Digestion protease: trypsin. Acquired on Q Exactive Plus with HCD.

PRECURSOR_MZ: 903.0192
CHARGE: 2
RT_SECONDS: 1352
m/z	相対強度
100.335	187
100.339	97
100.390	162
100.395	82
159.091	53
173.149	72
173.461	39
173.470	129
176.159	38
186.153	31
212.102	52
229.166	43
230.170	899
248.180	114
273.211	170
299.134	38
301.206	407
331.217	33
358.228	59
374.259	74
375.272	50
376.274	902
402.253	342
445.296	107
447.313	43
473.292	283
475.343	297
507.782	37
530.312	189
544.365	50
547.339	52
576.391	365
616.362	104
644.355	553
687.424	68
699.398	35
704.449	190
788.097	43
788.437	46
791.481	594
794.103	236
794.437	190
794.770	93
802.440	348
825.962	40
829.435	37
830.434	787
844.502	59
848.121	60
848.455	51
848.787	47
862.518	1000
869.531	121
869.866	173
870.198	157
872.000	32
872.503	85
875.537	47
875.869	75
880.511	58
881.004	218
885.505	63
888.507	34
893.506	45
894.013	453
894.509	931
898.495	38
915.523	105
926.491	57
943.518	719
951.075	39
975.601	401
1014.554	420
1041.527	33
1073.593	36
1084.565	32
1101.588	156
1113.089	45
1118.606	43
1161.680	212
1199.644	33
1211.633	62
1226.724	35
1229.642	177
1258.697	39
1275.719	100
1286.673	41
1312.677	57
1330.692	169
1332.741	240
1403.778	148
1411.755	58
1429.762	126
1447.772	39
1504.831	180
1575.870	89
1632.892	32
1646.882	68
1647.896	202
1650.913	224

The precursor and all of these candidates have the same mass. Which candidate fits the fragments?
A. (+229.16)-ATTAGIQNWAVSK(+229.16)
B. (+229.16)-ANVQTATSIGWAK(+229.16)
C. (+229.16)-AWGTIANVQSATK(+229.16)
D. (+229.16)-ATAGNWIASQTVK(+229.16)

(+229.16)-ATAGNWIASQTVK(+229.16), option D. Number of matched b and y ions: 8 for A, 6 for B, 6 for C and 24 for D.

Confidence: very high
Peaks accounted for:
imm(W)	159.091
whole tag	230.170
a1	273.211
b1	301.206
a2	374.259
y1	376.274
b2	402.253
a3	445.296
b3	473.292
y2	475.343
b4	530.312
y3	576.391
a5	616.362
b5	644.355
y4-NH3	687.424
y4	704.449
y5	791.481
a6	802.440
b6	830.434
y6-H2O	844.502
y6	862.518
prec-H2O²⁺	894.013
prec-NH3²⁺	894.509
a7	915.523
b7-NH3	926.491
b7	943.518
y7	975.601
b8	1014.554
a9	1073.593
b9-NH3	1084.565
b9	1101.588
y8	1161.680
b10-H2O	1211.633
b10	1229.642
y9-NH3	1258.697
y9	1275.719
b11-H2O	1312.677
b11	1330.692
y10	1332.741
y11	1403.778
b12-H2O	1411.755
b12	1429.762
y12	1504.831